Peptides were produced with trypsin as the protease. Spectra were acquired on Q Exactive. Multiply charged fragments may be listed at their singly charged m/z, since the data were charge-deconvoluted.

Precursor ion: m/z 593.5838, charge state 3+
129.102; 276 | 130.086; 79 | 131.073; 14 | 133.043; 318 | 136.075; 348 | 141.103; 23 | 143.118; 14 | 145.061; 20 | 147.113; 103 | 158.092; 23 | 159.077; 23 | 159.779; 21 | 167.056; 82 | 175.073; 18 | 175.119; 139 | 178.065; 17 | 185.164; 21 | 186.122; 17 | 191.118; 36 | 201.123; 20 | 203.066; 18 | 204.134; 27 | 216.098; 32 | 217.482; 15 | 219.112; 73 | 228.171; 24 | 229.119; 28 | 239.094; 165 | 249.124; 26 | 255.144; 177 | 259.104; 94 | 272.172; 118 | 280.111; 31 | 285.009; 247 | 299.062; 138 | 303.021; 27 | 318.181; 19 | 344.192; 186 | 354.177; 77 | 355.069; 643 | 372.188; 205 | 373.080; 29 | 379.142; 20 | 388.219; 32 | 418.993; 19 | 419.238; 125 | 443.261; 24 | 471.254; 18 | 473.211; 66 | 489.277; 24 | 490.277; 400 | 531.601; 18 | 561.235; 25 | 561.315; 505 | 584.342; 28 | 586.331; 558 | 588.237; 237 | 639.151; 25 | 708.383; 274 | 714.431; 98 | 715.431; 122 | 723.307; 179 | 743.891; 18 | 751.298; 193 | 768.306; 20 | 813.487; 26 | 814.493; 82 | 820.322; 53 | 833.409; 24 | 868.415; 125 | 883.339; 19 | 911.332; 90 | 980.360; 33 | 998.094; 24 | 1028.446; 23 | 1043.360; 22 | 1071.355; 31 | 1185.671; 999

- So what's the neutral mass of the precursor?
  Taking the proton mass 1.00728 off the m/z and then multiplying by 3 gives 1777.730 Da.

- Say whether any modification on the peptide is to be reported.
  Yes, report carbamidomethylation on C7 and carbamidomethylation on C8.

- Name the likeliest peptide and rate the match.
  DSRNDYC[Carbamidomethyl]C[Carbamidomethyl]FAAFPR
Reliability: 0.99

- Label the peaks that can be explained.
  133.043: immonium C(cam)
136.075: immonium Y
158.092: y1-NH3+
175.073: a2+
175.119: y1+
203.066: b2+
255.144: y2-NH3+
272.172: y2+
379.142: int C[Carbamidomethyl]FA
419.238: y3+
473.211: b4+
490.277: y4+
561.315: y5+
588.237: b5+
708.383: y6+
723.307: a6+
751.298: b6+
868.415: y7+
883.339: a7+
911.332: b7+
1028.446: y8+
1043.360: a8+
1071.355: b8+

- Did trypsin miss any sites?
  1 found, after R3.

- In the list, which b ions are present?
  b2, b4, b5, b6, b7 and b8.